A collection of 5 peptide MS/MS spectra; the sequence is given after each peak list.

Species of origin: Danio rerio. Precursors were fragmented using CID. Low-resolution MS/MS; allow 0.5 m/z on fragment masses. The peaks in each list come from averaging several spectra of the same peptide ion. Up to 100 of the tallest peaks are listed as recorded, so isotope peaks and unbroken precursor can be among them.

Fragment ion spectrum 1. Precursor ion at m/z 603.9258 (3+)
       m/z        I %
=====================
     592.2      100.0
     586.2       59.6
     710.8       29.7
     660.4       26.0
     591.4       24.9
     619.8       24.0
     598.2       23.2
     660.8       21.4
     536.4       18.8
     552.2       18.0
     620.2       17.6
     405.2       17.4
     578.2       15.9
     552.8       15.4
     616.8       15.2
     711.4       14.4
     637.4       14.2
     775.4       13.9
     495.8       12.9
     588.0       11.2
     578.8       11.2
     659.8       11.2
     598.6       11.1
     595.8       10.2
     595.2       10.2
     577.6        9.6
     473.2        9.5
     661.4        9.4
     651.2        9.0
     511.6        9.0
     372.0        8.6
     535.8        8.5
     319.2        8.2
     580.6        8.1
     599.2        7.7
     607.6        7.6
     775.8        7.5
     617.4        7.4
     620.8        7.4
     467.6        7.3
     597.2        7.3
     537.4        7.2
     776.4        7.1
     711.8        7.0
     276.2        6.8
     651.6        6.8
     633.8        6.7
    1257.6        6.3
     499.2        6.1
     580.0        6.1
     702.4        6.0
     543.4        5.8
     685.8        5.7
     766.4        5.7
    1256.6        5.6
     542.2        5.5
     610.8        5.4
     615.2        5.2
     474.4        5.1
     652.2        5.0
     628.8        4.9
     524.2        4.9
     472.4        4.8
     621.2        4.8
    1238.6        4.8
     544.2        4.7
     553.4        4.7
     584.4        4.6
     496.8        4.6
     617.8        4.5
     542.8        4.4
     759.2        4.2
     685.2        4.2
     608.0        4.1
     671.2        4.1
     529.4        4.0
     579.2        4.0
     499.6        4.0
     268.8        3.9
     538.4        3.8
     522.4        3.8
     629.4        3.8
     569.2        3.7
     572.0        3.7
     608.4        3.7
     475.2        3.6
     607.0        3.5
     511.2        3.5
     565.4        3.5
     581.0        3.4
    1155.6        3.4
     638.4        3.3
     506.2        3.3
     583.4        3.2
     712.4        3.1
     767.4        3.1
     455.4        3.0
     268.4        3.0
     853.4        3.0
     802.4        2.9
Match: EMETSEIHDTTMETR, probability 99%
Labelled peaks: 276.2 is y2; 405.2 is y3; 536.4 is y4; 637.4 is y5; 319.2 is y5++; 853.4 is y7; 495.8 is y8++; 552.2 is y9++; 616.8 is y10++; 660.4 is y11++; 710.8 is y12++; 775.4 is y13++; 578.2 is b5; 473.2 is b4-H2O; 598.2 is parent-H2O+++; 537.4 is y4 isotope; 638.4 is y5 isotope

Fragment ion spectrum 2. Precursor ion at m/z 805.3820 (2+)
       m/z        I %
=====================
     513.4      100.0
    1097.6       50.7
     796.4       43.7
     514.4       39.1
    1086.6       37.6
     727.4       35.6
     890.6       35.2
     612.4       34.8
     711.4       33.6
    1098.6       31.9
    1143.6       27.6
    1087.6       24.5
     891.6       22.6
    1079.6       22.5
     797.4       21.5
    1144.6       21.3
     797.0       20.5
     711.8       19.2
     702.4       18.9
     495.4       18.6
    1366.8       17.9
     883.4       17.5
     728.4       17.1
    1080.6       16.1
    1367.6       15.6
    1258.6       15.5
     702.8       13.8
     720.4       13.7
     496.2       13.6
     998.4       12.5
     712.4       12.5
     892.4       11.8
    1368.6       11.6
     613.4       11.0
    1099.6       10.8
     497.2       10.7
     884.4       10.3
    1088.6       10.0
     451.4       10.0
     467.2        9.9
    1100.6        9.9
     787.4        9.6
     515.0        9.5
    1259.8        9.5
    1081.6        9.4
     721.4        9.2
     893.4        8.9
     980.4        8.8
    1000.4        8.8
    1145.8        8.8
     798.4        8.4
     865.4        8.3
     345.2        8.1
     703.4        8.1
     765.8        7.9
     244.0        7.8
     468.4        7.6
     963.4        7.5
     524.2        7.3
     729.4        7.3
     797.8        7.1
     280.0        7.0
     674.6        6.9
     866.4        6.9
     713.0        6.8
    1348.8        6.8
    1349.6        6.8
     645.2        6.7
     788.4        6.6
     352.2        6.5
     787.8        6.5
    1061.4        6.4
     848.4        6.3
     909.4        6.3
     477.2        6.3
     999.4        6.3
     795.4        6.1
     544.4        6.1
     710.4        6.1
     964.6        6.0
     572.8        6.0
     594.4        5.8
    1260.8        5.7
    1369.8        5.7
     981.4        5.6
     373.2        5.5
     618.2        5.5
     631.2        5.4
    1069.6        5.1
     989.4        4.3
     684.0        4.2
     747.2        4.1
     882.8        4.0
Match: GMYDGPVYDVPATPK, probability 99%
Labelled peaks: 345.2 is y3; 513.4 is y5; 612.4 is y6; 727.4 is y7; 890.6 is y8; 1086.6 is y10; 1143.6 is y11; 1258.6 is y12; 711.4 is y13++; 352.2 is b3; 467.2 is b4; 524.2 is b5; 720.4 is b7; 883.4 is b8; 998.4 is b9; 1097.6 is b10; 594.4 is y6-H2O; 710.4 is y7-NH3; 1069.6 is y10-NH3; 865.4 is b8-H2O; 980.4 is b9-H2O; 495.4 is y9++ or y5-H2O; 702.4 is b7-H2O or y13-H2O++; 796.4 is parent-H2O++; 514.4 is y5 isotope; 613.4 is y6 isotope; 728.4 is y7 isotope; 884.4 is b8 isotope; 891.6 is y8 isotope; 999.4 is b9 isotope; 1087.6 is y10 isotope; 1098.6 is b10 isotope; 1144.6 is y11 isotope

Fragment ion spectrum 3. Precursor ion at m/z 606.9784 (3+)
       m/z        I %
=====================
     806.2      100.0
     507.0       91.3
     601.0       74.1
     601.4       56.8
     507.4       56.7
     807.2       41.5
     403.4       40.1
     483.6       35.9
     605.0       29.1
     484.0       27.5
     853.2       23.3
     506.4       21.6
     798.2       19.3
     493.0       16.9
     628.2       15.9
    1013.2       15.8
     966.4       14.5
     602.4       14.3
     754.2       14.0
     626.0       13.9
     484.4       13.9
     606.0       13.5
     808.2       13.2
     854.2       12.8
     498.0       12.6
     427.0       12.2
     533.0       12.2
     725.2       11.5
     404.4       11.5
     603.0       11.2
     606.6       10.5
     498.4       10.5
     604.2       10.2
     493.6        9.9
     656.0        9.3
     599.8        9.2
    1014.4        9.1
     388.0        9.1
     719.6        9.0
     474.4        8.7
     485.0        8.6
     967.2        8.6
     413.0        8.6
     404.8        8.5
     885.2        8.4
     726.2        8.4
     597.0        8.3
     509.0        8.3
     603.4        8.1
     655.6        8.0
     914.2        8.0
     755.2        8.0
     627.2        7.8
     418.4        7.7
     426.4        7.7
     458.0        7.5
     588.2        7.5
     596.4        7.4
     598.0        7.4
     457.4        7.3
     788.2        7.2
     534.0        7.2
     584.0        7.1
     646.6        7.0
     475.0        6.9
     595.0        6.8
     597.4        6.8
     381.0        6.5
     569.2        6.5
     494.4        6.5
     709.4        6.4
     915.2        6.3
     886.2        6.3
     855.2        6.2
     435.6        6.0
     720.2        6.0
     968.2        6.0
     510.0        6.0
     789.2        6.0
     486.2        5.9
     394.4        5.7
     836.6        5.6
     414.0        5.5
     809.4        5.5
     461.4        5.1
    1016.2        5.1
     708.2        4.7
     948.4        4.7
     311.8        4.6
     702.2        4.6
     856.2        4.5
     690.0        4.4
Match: KPVDWGAVC(cam)PTVQSFK, probability 99%
Labelled peaks: 381.0 is y3; 509.0 is y4; 806.2 is y7; 403.4 is y7++; 966.4 is y8; 483.6 is y8++; 533.0 is y9++; 626.0 is b5; 754.2 is b7; 853.2 is b8; 427.0 is b8++; 1013.2 is b9; 507.0 is b9++; 656.0 is b12++; 719.6 is b13++; 597.0 is y11++ or b11-H2O++; 601.0 is parent-H2O+++; 755.2 is b7 isotope; 807.2 is y7 isotope; 854.2 is b8 isotope

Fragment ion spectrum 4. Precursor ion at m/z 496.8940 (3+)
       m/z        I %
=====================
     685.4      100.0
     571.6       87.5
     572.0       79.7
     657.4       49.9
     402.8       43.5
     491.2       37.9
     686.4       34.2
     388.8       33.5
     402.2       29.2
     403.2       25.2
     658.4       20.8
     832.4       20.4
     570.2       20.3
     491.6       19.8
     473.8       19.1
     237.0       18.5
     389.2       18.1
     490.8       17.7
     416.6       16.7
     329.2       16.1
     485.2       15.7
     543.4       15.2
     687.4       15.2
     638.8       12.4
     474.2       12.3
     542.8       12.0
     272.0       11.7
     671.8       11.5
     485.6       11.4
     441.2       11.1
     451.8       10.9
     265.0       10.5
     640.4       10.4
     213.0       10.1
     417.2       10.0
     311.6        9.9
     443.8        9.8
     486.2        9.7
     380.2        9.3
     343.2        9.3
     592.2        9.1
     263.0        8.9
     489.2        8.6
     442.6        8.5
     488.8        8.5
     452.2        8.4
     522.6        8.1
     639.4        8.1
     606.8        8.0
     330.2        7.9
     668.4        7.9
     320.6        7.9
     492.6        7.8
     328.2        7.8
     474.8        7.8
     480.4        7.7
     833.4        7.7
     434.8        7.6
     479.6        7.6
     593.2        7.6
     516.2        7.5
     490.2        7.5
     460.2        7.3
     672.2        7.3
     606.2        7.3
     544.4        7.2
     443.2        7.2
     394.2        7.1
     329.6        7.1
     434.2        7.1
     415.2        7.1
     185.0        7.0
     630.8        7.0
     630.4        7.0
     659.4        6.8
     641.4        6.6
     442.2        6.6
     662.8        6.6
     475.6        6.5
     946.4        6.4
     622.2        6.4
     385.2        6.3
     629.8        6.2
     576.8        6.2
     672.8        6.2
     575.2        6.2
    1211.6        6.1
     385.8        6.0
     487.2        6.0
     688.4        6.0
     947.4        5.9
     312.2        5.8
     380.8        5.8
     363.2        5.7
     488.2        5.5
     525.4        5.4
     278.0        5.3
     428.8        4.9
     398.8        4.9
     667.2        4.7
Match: LVDSQNFDEYMK, probability 99%
Labelled peaks: 441.2 is y3; 570.2 is y4; 685.4 is y5; 343.2 is y5++; 832.4 is y6; 416.6 is y6++; 946.4 is y7; 473.8 is y7++; 638.8 is y10++; 328.2 is b3; 415.2 is b4; 543.4 is b5; 657.4 is b6; 329.2 is b6++; 402.8 is b7++; 1211.6 is b10; 671.8 is b11++; 640.4 is b6-NH3; 491.2 is parent-H2O+++; 544.4 is b5 isotope; 658.4 is b6 isotope; 686.4 is y5 isotope; 833.4 is y6 isotope

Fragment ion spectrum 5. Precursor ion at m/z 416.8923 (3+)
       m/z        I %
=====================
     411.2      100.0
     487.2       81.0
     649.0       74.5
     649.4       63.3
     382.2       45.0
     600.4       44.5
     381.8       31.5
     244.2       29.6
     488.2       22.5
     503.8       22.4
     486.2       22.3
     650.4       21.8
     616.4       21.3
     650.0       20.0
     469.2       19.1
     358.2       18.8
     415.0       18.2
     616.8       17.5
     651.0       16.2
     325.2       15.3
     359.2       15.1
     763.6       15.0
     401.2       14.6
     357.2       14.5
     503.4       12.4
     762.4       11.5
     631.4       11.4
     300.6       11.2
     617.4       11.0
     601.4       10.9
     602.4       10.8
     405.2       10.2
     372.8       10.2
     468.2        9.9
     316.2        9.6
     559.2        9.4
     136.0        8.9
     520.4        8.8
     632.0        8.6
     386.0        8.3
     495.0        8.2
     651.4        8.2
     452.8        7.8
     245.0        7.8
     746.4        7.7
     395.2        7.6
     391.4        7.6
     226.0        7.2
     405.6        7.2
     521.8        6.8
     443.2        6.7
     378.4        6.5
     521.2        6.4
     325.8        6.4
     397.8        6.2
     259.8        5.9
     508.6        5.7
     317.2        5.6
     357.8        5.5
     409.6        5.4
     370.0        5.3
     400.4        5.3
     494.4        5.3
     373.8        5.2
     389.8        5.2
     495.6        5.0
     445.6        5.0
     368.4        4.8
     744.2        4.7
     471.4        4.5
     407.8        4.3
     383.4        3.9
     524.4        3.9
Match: QPFIYIQDPK, probability 99%
Labelled peaks: 244.2 is y2; 487.2 is y4; 600.4 is y5; 300.6 is y5++; 763.6 is y6; 486.2 is b4; 649.4 is b5; 325.2 is b5++; 762.4 is b6; 381.8 is b6++; 468.2 is b4-H2O; 469.2 is b4-NH3 or y4-H2O; 503.4 is b8++ or y8-H2O++; 411.2 is parent-H2O+++; 136.0 is Y immonium; 488.2 is y4 isotope; 601.4 is y5 isotope